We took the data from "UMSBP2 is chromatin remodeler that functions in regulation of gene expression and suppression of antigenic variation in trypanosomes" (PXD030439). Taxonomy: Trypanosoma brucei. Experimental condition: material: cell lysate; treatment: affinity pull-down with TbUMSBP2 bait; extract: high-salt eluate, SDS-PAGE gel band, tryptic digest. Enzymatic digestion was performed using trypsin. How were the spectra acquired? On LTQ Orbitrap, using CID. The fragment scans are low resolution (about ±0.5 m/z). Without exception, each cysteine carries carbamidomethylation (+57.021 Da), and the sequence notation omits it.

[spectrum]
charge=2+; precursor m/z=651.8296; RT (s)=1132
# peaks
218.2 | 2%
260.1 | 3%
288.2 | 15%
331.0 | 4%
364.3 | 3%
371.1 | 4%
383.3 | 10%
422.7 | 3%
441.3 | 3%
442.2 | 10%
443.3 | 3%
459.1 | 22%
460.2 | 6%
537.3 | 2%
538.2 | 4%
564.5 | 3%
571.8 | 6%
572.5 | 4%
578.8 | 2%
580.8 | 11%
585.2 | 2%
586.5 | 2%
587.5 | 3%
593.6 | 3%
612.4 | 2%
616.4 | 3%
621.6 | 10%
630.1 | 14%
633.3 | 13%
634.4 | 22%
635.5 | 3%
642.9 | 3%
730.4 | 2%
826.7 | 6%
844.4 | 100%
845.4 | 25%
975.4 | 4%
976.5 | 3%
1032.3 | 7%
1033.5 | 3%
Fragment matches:
m/z 460.2: y4+
m/z 844.4: y8+
m/z 422.7: y8++
m/z 975.4: y9+
m/z 580.8: y11++
m/z 616.4: y12++
m/z 459.1: b5+
m/z 538.2: b6-H2O+
m/z 442.2: y4-H2O+ or b5-NH3+
m/z 642.9: p-H2O++
m/z 845.4: y8+ isotope
m/z 976.5: y9+ isotope
ID: AAQGMPTSVQNAK (99%)
Formula: C53H91N17O19S | Precursor mass error: +3.7 ppm | Explained intensity: 56% | Backbone bonds with an ion: 5 of 12 | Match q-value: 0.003 | Source protein: T-complex protein 1 subunit alpha (Tb11.01.8510, Q381B0) | Residues: 178-190 | Neutral mass: 1301.645 Da | Residues whose order the peaks leave open: Q3-G4, P6-V9, Q10-K13